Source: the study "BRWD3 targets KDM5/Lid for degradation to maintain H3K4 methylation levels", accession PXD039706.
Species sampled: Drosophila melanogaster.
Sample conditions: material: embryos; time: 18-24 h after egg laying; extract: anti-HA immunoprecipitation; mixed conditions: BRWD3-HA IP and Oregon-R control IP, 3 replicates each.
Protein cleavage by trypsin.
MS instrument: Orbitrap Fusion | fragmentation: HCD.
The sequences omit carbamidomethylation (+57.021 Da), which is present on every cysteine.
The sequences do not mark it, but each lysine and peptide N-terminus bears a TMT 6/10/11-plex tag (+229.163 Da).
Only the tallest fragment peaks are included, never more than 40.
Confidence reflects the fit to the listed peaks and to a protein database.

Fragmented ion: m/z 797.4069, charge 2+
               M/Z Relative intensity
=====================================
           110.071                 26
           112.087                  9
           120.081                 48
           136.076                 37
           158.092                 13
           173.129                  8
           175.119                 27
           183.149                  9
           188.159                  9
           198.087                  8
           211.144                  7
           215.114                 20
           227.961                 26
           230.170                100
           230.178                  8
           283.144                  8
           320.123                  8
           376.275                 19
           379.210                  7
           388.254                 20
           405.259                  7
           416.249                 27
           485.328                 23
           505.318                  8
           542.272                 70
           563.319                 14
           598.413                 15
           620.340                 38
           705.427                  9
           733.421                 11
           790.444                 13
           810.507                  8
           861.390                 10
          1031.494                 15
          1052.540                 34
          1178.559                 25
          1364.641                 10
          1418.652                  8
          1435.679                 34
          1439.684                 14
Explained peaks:
175.119: y1 +R
379.210: y3 +FG
542.272: y4 +Y
861.390: y7 +GFD
1031.494: y9 +GI
1178.559: y10 +F
416.249: b1 +W
563.319: b2 +F
620.340: b3 +G
733.421: b4 +I
790.444: b5 +G
1052.540: b7 +FD
158.092: y1-NH3
215.114: y2-NH3
388.254: a1
705.427: a4
320.123: internal-GFD
112.087: imm R-NH3
120.081: imm F
136.076: imm Y
230.170: tag ion
ID: WFGIGFDYFGR
Match confidence: 99%
Molecular formula: C77[13C]4H105N16[15N]O17 | Explained intensity: 69% | Bonds covered: 8 of 10 | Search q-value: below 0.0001 | Protein's organism: Drosophila melanogaster | Stretches of unproven order: F6-D7, F9-G10